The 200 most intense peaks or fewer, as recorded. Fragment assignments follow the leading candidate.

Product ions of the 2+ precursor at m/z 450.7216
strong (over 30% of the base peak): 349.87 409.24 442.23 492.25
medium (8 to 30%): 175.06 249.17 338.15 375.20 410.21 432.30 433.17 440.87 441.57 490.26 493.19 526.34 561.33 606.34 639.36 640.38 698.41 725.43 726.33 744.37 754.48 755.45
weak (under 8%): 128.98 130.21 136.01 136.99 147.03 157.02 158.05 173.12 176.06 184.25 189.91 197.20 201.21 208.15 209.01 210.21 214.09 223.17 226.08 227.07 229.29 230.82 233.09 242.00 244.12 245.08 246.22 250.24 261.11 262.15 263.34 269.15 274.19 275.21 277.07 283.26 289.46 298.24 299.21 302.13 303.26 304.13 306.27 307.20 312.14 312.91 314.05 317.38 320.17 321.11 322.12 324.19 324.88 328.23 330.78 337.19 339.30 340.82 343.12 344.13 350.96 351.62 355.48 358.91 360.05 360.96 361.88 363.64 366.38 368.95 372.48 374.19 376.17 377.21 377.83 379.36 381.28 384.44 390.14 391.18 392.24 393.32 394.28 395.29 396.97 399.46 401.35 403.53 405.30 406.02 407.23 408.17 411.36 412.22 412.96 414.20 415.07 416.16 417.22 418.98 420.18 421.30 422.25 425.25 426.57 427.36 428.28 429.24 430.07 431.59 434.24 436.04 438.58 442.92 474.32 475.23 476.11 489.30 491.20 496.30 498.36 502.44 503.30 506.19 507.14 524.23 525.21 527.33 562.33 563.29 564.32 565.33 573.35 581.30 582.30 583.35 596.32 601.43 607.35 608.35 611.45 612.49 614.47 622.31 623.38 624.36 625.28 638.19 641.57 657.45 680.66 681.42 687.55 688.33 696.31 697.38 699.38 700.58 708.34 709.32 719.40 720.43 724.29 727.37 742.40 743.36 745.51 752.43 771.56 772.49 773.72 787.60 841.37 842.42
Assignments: 175.06 y1, 262.15 y2, 409.24 y3, 524.23 y4, 581.30 y5, 744.37 y6, 320.17 b2, 492.25 b4, 639.36 b5, 726.33 b6, 244.12 y2-H2O, 391.18 y3-H2O, 392.24 y3-NH3, 475.23 b4-NH3, 708.34 b6-H2O, 441.57 p-H2O²⁺, 136.01 Imm-Y, 393.32 y3-NH3 13C, 410.21 y3 13C, 476.11 b4-NH3 13C, 493.19 b4 13C, 525.21 y4 13C, 582.30 y5 13C, 640.38 b5 13C, 745.51 y6 13C
What it could be: {"RYGDFSR": "very high, 99%"}
Chemical formula: C39H57N13O12; Calculated monoisotopic mass: 899.4250 Da; Precursor error: +4.1 ppm; Matched intensity: 33%; Bonds covered: 6 of 6; Source protein: Heat-shock protein Hsp20 (BAE27_12030, A0A1E7YSW6); Protein positions: 102-108; Organism: Acidithiobacillus caldus; Stretches of unproven order: none

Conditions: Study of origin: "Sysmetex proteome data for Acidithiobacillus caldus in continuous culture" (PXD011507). Species of origin: Acidithiobacillus caldus. Recorded for this sample: strain: DSM 8584; genome: GCF_000175575.2; setting: axenic continuous culture, 38 °C; medium: Mackintosh basal salt medium with 5 mM potassium tetrathionate, pH 2.0. The proteins were cleaved with trypsin. Acquired on LTQ Orbitrap Elite with CID. Fragments were measured at unit resolution, so match them within 0.5 m/z.